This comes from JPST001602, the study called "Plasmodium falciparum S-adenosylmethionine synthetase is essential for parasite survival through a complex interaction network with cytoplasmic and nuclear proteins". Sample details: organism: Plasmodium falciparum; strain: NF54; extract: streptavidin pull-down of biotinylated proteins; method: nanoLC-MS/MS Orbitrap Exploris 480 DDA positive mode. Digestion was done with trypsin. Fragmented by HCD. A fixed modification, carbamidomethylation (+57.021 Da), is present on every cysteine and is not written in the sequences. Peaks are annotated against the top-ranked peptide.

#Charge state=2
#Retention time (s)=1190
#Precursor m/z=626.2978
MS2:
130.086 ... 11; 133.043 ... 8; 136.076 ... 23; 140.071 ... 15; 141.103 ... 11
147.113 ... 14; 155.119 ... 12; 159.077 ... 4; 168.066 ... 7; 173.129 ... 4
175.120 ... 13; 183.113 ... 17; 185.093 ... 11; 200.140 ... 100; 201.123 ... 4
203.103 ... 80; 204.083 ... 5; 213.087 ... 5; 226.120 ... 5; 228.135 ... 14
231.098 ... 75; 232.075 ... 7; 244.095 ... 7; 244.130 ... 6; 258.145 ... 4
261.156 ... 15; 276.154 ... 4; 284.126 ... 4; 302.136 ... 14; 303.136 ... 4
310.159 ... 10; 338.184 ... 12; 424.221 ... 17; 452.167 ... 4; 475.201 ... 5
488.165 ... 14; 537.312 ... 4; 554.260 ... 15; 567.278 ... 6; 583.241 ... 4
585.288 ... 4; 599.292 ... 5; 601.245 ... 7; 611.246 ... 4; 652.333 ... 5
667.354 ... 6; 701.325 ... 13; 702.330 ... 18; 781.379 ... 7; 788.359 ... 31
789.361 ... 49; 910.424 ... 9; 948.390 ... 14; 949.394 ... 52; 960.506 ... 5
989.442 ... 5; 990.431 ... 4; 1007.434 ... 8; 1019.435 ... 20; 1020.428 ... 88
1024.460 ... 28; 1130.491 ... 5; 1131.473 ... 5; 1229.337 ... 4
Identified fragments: y1-NH3 130.086, Y immonium 136.076, y1 147.113, a2 200.140, b2 228.135, y2-NH3 244.130, y2 261.156, y3 424.221, NEED internal 488.165, y4 537.312, b5-NH3 583.241, y5 652.333, y6 781.379, y7 910.424, y8-NH3 1007.434, y8 1024.460
Sequence: NINEEDIYNK - firm
Modified residues: none | Theoretical neutral mass: 1250.5779 Da | Error: +2.5 ppm | Backbone bonds with an ion: 8 of 9 | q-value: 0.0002 | Precursor neutral mass: 1250.581 Da
Probably co-isolated: TEACSFSEYR, charge 2, m/z 625.26; its peaks: y1 175.120, b2 231.098, b3 302.136, y2 338.184, y4 554.260, y5 701.325, y6 788.359, y7 948.390, y8 1019.435